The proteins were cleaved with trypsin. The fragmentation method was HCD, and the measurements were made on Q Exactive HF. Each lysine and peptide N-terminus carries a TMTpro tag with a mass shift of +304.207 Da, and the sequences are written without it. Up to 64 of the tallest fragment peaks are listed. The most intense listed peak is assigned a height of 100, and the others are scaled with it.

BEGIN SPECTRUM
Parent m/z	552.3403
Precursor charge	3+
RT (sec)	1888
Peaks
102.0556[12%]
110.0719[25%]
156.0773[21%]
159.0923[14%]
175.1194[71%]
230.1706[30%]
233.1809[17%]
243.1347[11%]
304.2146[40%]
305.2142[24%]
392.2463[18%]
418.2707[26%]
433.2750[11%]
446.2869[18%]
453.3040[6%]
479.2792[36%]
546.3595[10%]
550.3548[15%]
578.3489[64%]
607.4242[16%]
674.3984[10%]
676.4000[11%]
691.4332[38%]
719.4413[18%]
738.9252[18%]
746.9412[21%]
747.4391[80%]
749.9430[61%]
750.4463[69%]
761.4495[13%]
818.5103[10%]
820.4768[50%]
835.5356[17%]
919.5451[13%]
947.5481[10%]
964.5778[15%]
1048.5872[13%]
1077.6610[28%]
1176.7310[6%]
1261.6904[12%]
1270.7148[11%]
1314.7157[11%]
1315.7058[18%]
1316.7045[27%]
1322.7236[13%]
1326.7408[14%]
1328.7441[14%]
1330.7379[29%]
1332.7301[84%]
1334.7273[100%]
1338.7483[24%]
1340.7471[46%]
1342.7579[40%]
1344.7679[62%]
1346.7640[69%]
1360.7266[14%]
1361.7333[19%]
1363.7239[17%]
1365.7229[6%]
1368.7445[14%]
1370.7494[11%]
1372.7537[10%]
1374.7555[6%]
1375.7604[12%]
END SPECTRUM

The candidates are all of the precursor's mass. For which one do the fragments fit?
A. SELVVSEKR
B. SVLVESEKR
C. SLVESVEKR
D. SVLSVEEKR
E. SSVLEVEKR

The answer is E.

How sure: almost certain, 99%
Matched peaks:
m/z 175.12: y1
m/z 607.42: y2
m/z 304.21: y2^2
m/z 835.54: y4
m/z 418.27: y4^2
m/z 964.58: y5
m/z 1077.66: y6
m/z 1176.73: y7
m/z 392.25: b1
m/z 479.28: b2
m/z 578.35: b3
m/z 691.43: b4
m/z 820.48: b5
m/z 919.55: b6
m/z 1048.59: b7
m/z 719.44: y3-NH3
m/z 818.51: y4-NH3
m/z 947.55: y5-NH3
m/z 550.35: a3
m/z 102.06: imm. E
m/z 305.21: cleaved tag